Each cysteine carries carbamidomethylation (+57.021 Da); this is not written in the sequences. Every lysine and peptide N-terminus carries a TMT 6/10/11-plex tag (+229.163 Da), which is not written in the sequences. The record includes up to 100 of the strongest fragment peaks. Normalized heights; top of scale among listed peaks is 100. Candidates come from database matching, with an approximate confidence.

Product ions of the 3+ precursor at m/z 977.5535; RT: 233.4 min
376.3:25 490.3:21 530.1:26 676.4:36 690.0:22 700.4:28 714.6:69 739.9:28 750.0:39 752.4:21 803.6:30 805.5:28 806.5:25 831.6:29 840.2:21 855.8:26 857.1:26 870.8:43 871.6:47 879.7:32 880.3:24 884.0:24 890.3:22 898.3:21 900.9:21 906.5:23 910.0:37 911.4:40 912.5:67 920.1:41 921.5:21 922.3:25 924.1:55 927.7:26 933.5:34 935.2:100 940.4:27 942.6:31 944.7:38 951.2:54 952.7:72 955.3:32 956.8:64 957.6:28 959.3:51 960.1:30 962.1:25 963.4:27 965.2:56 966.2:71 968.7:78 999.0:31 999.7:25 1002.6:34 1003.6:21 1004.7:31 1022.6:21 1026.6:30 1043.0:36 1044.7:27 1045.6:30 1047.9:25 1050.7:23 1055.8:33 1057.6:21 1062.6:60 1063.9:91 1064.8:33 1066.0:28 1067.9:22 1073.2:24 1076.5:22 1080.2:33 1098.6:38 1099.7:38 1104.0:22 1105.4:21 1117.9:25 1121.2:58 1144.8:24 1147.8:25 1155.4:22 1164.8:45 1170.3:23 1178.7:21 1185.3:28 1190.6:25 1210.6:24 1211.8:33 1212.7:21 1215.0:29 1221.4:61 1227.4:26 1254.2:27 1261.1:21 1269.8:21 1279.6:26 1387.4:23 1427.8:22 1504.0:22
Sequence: KTPMGIILDALEQQEDSINK 0.98
Molecular formula: C120[13C]12H223N28[15N]3O40S
Monoisotopic mass: 2929.6403 Da
Precursor mass error: -0.6 ppm
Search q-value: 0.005
Protein match: PRA1 family protein 3 (Arl6ip5, Q9ES40)
Position in protein: 159-178
Taxon: Rattus norvegicus
Order not fixed by the main ion series: K1-D9, L11-E12
Peaks accounted for: 376.3 (y(1)), 490.3 (y(2)), 714.6 (b(9)++), 750.0 (b(10)++), 752.4 (y(11)++), 805.5 (y(5)), 870.8 (b(12)++), 935.2 (b(13)++), 999.0 (b(14)++), 1045.6 (y(7)-NH3), 1062.6 (y(7)), 1063.9 (b(15)++), 1121.2 (b(16)++), 1164.8 (b(17)++), 1190.6 (y(8)), 1221.4 (b(18)++), 1427.8 (b(9))

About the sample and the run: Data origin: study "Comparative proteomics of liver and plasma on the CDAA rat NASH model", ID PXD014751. The specimen is from Rattus norvegicus. Sample conditions: strain: Han Wistar (RjHan:WI); time: 12 weeks on diet; diet: CDAA and CSAA animals mixed in one TMT plex. enzyme=trypsin. Tandem mass spectra were obtained on Orbitrap Fusion Lumos by means of CID fragmentation. Fragment m/z values are accurate only to about 0.5.